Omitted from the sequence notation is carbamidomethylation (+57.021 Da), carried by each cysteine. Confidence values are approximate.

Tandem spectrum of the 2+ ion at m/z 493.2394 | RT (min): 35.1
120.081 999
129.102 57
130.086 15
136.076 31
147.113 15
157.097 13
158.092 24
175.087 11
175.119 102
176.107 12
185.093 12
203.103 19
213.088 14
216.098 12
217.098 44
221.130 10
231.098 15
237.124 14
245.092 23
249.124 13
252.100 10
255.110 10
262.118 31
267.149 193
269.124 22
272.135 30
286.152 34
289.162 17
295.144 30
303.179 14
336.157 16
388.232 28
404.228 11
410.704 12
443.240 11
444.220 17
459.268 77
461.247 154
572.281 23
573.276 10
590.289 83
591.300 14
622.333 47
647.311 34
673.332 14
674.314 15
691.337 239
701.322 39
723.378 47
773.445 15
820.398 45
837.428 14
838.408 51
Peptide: FFTEGTQR (99%)
Modified residues: none | Monoisotopic mass: 984.4665 Da | Precursor mass error: -2.3 ppm | Matched intensity: 75% | Bonds covered: 7 of 7 | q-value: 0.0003 | Precursor neutral mass: 984.464 Da | Order not shown by the fragments: none
Labelled peaks:
120.081 999 immonium F
129.102 57 ?
130.086 15 ?
136.076 31 ?
147.113 15 ?
157.097 13 ?
158.092 24 y1-NH3
175.087 11 ?
175.119 102 y1
176.107 12 ?
185.093 12 ?
203.103 19 internal TE-CO
213.088 14 internal TE-H2O
216.098 12 ?
217.098 44 ?
221.130 10 internal FT-CO
231.098 15 internal TE
237.124 14 ?
245.092 23 ?
249.124 13 internal FT
252.100 10 ?
255.110 10 ?
262.118 31 ?
267.149 193 a2
269.124 22 ?
272.135 30 ?
286.152 34 y2-NH3
289.162 17 ?
295.144 30 b2
303.179 14 y2
336.157 16 ?
388.232 28 ?
404.228 11 y3
410.704 12 y7-H2O++
443.240 11 y4-H2O
444.220 17 y4-NH3
459.268 77 ?
461.247 154 y4
572.281 23 y5-H2O
573.276 10 ?
590.289 83 y5
591.300 14 ?
622.333 47 ?
647.311 34 ?
673.332 14 y6-H2O
674.314 15 y6-NH3
691.337 239 y6
701.322 39 ?
723.378 47 ?
773.445 15 ?
820.398 45 y7-H2O
837.428 14 ?
838.408 51 y7
Likely interfering peptide: FNTYAVNR (2+), giving b2 262.12, y2 289.16, y3 388.23, y4 459.27, y5 622.33, y6 723.38

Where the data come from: The peptides come from proteins digested with trypsin. Instrument = Q Exactive; fragmentation = HCD.